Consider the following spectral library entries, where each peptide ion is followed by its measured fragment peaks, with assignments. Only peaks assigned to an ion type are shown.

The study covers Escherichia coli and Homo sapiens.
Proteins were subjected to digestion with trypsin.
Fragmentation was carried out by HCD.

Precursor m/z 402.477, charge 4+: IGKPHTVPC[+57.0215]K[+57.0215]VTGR
110.072 100 immonium H
112.087 7 immonium R-17
129.112 6 immonium R
141.102 19 b3-18(2+)
143.118 9 a2
158.093 13 y1-17
175.119 43 y1
232.141 8 y2
333.187 28 y3
432.259 24 y4
436.898 13 y11(3+)
437.733 33 y7(2+)
443.204 5 internal-PC[+57.0215]K[+57.0215]
459.249 8 b12(3+)
597.310 8 y10-18(2+)
606.318 10 y10(2+)
606.825 10 y10(2+) 13C
617.372 15 y5
777.403 9 y6
874.458 33 y7
Est. probability: 90%

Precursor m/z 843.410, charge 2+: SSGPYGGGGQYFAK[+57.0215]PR
101.072 5 immonium Q
120.081 6 immonium F
127.087 19 internal-GP-28
136.076 21 immonium Y
155.082 29 internal-GP
157.061 6 b2-18
158.092 3 y1-17
175.119 24 y1
186.088 3 internal-GQ
214.083 11 b3-18
224.104 5 internal-SGP-18
232.093 3 b3
233.129 36 internal-PY-28
242.114 6 internal-SGP
255.145 6 y2-17
261.124 10 internal-PY
272.172 80 y2
311.136 7 b4-18
318.146 12 internal-GPY
329.146 6 b4
375.167 7 internal-GPYG
405.178 3 internal-SGPY
432.188 4 internal-PYGGG
440.259 3 y3-17
457.289 26 y3
474.200 7 b5-18
489.209 3 internal-PYGGGG
528.327 28 y4
531.221 4 b6-18
567.298 5 internal-YFAK[+57.0215]
597.806 11 y11(2+)
645.264 3 b8-18
675.395 30 y5
679.336 5 y12(2+)
719.355 4 y13-17(2+)
727.864 27 y13(2+)
756.374 19 y14(2+)
830.340 3 b10-18
838.458 31 y6
1023.540 22 y8
1080.559 33 y9
1137.582 55 y10
1177.581 6 y11-17
1194.603 100 y11
1357.669 23 y12
Est. probability: 90%

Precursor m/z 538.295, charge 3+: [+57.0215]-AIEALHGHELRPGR
101.071 61 a1
102.055 8 immonium E
110.072 47 immonium H
112.087 5 immonium R-17
129.066 4 b1
155.082 4 internal-PG
157.109 4 y1-18
167.093 4 internal-HG-28
173.092 5 internal-EA-28
175.120 22 y1
195.088 12 internal-HG
201.088 6 internal-EA
214.155 100 a2
215.139 4 internal-IE-28
242.149 20 b2
243.134 5 internal-IE
299.692 10 y5(2+)
314.170 3 internal-IEA
329.192 13 y3
371.191 4 b3
432.747 5 y7(2+)
451.232 4 internal-EALH
452.243 3 y8-18(2+)
461.255 21 y8(2+)
521.271 6 y9-17(2+)
529.783 22 y9(2+)
586.322 16 y10(2+)
613.327 4 y11-17(2+)
621.844 36 y11(2+)
677.359 16 y12-18(2+)
677.859 16 y12-17(2+)
686.366 87 y12(2+)
742.906 15 y13(2+)
904.472 8 y8-17
Est. probability: 85%